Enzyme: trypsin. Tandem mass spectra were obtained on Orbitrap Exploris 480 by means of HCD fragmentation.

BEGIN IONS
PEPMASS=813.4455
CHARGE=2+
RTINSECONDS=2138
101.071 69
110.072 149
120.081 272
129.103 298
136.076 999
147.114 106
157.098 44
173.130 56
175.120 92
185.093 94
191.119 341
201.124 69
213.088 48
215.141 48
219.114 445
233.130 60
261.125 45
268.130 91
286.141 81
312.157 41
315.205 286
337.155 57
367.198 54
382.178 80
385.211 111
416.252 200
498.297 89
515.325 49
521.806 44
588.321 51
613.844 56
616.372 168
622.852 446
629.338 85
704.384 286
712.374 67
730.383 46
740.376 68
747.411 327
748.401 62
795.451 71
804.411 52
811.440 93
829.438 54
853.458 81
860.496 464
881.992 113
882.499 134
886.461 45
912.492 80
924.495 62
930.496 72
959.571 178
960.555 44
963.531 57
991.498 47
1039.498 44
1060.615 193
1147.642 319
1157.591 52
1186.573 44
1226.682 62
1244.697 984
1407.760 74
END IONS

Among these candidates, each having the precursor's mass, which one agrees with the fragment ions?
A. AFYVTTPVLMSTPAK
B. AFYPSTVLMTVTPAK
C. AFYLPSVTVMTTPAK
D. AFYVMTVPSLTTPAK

Answer: B
The b and y ions that match come to 10 for A, 16 for B, 10 for C and 9 for D.

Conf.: fairly high, 90%
Marked peaks: 120.081 [imm(F)], 129.103 [y1-H2O], 136.076 [imm(Y)], 147.114 [y1], 157.098 [PS-CO internal], 185.093 [PS internal], 191.119 [a2], 201.124 [y2-NH3], 219.114 [b2], 233.130 [YP-CO internal], 261.125 [YP internal], 268.130 [PST-H2O internal], 286.141 [PST internal], 315.205 [y3], 382.178 [b3], 385.211 [PSTV internal], 416.252 [y4], 498.297 [y5-NH3], 515.325 [y5], 521.806 [y10-H2O^2], 613.844 [y12-H2O^2], 616.372 [y6], 622.852 [y12^2], 629.338 [PSTVLM internal], 704.384 [y13^2], 730.383 [y7-NH3], 747.411 [y7], 860.496 [y8], 959.571 [y9], 1060.615 [y10], 1147.642 [y11], 1226.682 [y12-H2O], 1244.697 [y12], 1407.760 [y13]